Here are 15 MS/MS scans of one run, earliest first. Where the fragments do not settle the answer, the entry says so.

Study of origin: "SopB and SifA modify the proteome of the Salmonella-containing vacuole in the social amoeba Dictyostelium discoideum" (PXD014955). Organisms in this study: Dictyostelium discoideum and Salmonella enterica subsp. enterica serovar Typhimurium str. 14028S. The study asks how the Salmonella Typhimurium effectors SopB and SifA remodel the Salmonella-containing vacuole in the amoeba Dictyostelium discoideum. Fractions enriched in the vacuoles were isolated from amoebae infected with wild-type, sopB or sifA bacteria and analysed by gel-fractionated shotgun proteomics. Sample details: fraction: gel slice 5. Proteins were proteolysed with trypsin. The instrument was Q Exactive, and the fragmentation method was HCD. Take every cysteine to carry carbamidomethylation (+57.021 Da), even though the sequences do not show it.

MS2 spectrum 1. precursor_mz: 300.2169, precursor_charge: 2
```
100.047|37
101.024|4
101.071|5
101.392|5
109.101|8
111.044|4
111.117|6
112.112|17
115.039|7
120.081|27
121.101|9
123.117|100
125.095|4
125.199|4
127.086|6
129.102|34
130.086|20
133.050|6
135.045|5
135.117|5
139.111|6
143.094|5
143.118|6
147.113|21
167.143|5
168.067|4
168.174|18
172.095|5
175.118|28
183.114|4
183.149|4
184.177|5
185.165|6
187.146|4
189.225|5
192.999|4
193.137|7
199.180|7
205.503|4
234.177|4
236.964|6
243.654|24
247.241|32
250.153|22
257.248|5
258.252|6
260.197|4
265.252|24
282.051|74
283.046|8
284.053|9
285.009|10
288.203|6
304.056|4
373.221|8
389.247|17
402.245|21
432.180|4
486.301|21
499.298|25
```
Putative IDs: not identified

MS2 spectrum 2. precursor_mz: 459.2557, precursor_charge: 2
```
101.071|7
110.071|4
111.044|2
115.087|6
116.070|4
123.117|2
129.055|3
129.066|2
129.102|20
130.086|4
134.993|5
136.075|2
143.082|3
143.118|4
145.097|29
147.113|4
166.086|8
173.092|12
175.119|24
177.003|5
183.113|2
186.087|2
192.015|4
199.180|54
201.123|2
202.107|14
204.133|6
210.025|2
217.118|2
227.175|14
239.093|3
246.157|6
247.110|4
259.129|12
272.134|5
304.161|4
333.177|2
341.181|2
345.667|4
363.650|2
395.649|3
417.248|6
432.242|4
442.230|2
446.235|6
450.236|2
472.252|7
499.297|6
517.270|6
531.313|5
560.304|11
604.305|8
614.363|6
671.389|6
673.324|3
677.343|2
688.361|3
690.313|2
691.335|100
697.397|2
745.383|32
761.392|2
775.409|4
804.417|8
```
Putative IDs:
1. IISSAAAER [0.99]
Peak labels: y1 (175.119), y2 (304.161), y4 (446.235), y5 (517.270), y6 (604.305), y7 (691.335), y8 (804.417), b2 (227.175), y7-H2O (673.324), a2 (199.180), AA-CO internal (115.087), AA internal (143.082), IS-H2O internal (183.113), IS internal (201.123)

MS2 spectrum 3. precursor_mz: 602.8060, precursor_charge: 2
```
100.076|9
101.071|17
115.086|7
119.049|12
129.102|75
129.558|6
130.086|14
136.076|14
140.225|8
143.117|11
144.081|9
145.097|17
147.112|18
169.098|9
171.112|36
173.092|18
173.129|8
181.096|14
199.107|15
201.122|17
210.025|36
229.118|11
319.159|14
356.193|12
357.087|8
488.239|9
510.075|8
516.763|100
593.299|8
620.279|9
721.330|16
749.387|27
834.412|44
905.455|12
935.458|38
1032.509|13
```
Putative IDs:
1. ATPTITEETNK [0.95]
Peak labels: y1 (147.112), y5 (620.279), y6 (721.330), y7 (834.412), y8 (935.458), y9 (1032.509), y9++ (516.763), b2 (173.092), y1-H2O (129.102), y1-NH3 (130.086), a2 (145.097), TP-CO internal (171.112), TP-H2O internal (181.096), TP internal (199.107)

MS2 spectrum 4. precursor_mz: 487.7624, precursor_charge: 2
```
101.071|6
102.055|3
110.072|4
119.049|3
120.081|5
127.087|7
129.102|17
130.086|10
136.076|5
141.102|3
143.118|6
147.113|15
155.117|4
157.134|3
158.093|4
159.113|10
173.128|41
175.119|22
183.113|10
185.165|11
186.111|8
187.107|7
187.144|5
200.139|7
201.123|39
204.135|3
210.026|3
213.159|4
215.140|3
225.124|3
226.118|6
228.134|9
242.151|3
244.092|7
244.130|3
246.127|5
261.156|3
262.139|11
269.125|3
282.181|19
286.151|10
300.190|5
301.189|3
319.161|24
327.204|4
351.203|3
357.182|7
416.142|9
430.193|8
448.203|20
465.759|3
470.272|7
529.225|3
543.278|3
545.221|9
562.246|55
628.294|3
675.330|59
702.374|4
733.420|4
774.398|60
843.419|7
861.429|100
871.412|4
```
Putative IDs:
1. ISVINEGDK [0.99]
Peak labels: y1 (147.113), y2 (262.139), y3 (319.161), y4 (448.203), y5 (562.246), y6 (675.330), y7 (774.398), y8 (861.429), b2 (201.123), b3 (300.190), y1-H2O (129.102), y1-NH3 (130.086), y2-H2O (244.130), y4-H2O (430.193), y5-NH3 (545.221), y8-H2O (843.419), b2-H2O (183.113), b3-H2O (282.181), a2 (173.128), SV-CO internal (159.113), VI-CO internal (185.165), SV internal (187.107), IN-CO internal (200.139), VI internal (213.159), IN internal (228.134), NE internal (244.092), VIN internal (327.204), NEGD internal (416.142), immonium E (102.055)

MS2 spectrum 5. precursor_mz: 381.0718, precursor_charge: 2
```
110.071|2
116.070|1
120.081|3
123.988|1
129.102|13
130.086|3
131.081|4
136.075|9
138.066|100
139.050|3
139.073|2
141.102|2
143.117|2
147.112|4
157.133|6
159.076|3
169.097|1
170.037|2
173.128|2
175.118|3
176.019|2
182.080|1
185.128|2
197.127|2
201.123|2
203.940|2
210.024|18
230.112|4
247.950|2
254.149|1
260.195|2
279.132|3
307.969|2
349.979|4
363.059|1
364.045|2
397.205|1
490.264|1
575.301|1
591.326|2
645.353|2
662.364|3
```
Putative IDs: none found

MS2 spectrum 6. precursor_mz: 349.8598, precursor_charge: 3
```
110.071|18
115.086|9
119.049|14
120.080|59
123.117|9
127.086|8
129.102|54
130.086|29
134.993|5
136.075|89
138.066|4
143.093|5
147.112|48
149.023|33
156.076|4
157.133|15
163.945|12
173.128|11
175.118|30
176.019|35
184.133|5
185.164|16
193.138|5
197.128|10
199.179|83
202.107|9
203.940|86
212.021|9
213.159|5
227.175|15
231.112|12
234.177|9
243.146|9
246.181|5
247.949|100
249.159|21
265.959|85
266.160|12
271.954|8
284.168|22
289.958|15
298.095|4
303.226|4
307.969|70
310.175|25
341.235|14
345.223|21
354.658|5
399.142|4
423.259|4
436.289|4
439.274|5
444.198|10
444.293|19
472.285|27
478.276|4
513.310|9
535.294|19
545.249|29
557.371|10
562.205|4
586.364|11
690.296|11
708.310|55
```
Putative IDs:
1. LLIYTCHK [0.98]
Peak labels: y1 (147.112), y2 (284.168), y3 (444.198), y4 (545.249), y5 (708.310), y5++ (354.658), b2 (227.175), y1-H2O (129.102), y1-NH3 (130.086), y2-H2O (266.160), y5-H2O (690.296), b5-H2O (586.364), a2 (199.179), TCH internal (399.142), YTCH internal (562.205), immonium H (110.071), immonium Y (136.075)

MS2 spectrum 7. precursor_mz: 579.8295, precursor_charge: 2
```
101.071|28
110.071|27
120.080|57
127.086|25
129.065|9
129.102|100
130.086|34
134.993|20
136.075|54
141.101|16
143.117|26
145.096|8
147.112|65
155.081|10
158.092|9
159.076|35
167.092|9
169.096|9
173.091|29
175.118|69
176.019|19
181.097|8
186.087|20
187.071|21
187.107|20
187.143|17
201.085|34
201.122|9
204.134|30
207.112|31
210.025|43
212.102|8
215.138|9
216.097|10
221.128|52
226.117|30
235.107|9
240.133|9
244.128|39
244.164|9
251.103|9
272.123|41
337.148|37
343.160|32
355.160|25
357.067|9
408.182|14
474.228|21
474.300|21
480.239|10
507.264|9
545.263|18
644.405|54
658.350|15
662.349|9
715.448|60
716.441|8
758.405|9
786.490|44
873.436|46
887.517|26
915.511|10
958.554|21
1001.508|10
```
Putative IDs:
1. EAATAAGITVVR [0.90]
Peak labels: y1 (175.118), y4 (474.300), y6 (644.405), y7 (715.448), y8 (786.490), y9 (887.517), y10 (958.554), b2 (201.085), b3 (272.123), y1-NH3 (158.092), b4-H2O (355.160), a2 (173.091), a3 (244.128)
Probable co-eluting peptide: VSVSQLAPSDR, charge 2, m/z 579.81; its peaks: b2 (187.107), y4 (474.228), y5 (545.263), y6 (658.350), y8 (873.436)

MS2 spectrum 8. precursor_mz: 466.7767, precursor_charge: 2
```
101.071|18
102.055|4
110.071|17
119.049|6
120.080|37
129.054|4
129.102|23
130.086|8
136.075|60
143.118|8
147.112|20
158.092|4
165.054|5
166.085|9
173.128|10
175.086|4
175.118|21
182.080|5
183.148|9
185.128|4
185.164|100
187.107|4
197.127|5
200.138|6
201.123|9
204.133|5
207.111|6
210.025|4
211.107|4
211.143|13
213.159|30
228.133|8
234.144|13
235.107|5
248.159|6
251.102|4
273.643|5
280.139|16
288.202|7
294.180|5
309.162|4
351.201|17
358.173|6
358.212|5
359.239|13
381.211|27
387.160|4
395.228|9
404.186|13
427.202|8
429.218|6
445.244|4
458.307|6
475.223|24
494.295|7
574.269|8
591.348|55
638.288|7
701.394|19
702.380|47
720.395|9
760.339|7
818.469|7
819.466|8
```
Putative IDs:
1. IVEPVFTK [0.99]
Peak labels: y1 (147.112), y2 (248.159), y3 (395.228), y4 (494.295), y5 (591.348), y6 (720.395), b2 (213.159), y1-H2O (129.102), y1-NH3 (130.086), y6-H2O (702.380), a2 (185.164), PVFT internal (445.244), immonium E (102.055), immonium F (120.080)

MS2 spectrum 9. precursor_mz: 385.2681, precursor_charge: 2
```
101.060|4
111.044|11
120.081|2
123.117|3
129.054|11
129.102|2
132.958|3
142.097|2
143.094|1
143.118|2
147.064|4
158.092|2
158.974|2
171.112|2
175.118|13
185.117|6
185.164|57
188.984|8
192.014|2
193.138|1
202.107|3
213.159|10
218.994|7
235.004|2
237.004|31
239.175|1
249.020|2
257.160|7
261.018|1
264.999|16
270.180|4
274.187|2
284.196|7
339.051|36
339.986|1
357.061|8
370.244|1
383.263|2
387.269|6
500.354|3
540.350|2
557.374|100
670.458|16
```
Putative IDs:
1. VIGLIVR [0.95]
Peak labels: y1 (175.118), y2 (274.187), y3 (387.269), y4 (500.354), y5 (557.374), y6 (670.458), b2 (213.159), b3 (270.180), b4 (383.263), y1-NH3 (158.092), y2-NH3 (257.160), y3-NH3 (370.244), y5-NH3 (540.350), a2 (185.164), IG-CO internal (143.118), IG internal (171.112), IGL internal (284.196)

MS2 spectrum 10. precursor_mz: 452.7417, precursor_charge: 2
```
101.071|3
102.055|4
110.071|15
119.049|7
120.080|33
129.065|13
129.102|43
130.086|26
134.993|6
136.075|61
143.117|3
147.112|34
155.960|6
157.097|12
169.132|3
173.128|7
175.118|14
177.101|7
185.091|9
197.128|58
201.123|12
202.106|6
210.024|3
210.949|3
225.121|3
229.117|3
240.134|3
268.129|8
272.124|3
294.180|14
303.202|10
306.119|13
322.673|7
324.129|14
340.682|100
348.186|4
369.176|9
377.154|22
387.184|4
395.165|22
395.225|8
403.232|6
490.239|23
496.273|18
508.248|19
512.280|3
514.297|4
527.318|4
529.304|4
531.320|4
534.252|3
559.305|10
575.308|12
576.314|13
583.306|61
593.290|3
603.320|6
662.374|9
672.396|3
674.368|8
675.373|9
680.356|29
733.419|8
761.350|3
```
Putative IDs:
1. [Gln->pyro-Glu]-QIPSTTFK [0.95]
Peak labels: y1 (147.112), y2 (294.180), y3 (395.225), y4 (496.273), y5 (583.306), y6 (680.356), y6++ (340.682), b2 (225.121), y1-H2O (129.102), y1-NH3 (130.086), b6-H2O (593.290), a2 (197.128), PS-CO internal (157.097), PS internal (185.091), PSTT internal (387.184), PSTTF internal (534.252), immonium Q (101.071), immonium F (120.080)

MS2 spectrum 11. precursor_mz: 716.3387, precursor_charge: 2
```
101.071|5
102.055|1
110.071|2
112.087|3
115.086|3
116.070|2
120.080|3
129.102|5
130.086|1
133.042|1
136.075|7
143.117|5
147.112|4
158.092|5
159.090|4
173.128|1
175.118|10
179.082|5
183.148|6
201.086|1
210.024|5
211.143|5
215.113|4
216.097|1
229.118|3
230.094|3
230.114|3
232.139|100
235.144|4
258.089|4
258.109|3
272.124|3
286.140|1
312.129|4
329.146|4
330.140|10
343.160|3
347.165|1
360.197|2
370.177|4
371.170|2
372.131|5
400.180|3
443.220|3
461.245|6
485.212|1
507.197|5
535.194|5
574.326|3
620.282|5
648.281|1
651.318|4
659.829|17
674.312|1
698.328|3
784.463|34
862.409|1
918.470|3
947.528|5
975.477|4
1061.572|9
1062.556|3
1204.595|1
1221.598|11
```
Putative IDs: no peptide assigned

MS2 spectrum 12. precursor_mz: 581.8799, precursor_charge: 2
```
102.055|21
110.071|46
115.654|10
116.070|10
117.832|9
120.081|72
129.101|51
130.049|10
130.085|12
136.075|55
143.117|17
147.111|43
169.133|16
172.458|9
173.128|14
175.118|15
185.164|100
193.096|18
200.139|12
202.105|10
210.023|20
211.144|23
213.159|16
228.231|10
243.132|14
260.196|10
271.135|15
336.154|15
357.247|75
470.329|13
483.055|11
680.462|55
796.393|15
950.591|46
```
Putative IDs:
1. LVGNVPILPLK [0.90]
Peak labels: y1 (147.111), y2 (260.196), y3 (357.247), y4 (470.329), y6 (680.462), y9 (950.591), b2 (213.159), y1-H2O (129.101), y1-NH3 (130.085), a2 (185.164), PI internal (211.144), VGN internal (271.135)

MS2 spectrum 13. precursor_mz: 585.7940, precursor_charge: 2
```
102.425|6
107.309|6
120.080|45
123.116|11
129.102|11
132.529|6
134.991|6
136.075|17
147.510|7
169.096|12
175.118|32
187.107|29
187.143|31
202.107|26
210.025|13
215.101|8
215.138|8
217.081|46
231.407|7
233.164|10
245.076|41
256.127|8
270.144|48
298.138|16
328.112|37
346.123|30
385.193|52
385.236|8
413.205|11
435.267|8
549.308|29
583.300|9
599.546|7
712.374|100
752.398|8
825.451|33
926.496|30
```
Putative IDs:
1. DETIYNLFR [0.98]
Peak labels: y1 (175.118), y3 (435.267), y4 (549.308), y5 (712.374), y6 (825.451), y7 (926.496), b2 (245.076), b3 (346.123), b3-H2O (328.112), a2 (217.081), TI-CO internal (187.143), TI internal (215.138), immonium F (120.080), immonium Y (136.075)

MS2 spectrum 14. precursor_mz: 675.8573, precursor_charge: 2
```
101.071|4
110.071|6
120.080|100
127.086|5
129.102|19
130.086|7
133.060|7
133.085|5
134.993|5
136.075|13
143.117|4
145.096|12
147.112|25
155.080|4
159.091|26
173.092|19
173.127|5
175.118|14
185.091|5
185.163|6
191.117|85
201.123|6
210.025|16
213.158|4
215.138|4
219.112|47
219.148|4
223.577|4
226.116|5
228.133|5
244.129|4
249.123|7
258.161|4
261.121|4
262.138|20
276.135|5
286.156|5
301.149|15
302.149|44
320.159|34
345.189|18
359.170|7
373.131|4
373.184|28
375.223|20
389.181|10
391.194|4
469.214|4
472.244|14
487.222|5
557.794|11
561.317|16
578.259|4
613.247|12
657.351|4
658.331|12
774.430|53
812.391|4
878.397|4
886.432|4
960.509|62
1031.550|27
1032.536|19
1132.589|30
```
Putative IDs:
1. AFTAWVNSVLDK [0.99]
Peak labels: y1 (147.112), y2 (262.138), y3 (375.223), y5 (561.317), y7 (774.430), y8 (960.509), y9 (1031.550), y10 (1132.589), b2 (219.112), b3 (320.159), b4 (391.194), y1-H2O (129.102), y1-NH3 (130.086), y2-H2O (244.129), y6-H2O (657.351), y8-NH3++ (472.244), y10-H2O++ (557.794), b3-H2O (302.149), b4-H2O (373.184), b6-H2O (658.331), a2 (191.117), TA-CO internal (145.096), TA-H2O internal (155.080), TA internal (173.092), VL-CO internal (185.163), VL internal (213.158), FT internal (249.123), WV internal (286.156), VNS internal (301.149), TAW internal (359.170), immonium F (120.080), immonium W (159.091)

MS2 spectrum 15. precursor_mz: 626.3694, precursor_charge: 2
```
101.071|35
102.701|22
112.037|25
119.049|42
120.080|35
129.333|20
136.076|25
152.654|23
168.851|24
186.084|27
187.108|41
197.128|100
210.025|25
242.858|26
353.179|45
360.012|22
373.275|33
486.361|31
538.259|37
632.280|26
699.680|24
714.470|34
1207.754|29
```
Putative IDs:
1. [Gln->pyro-Glu]-QIQNALDILLK [0.70]
2. other [0.30]
Peak labels: y3 (373.275), y4 (486.361), y6 (714.470), b1 (112.037), b3 (353.179), b5 (538.259), a2 (197.128), immonium Q (101.071)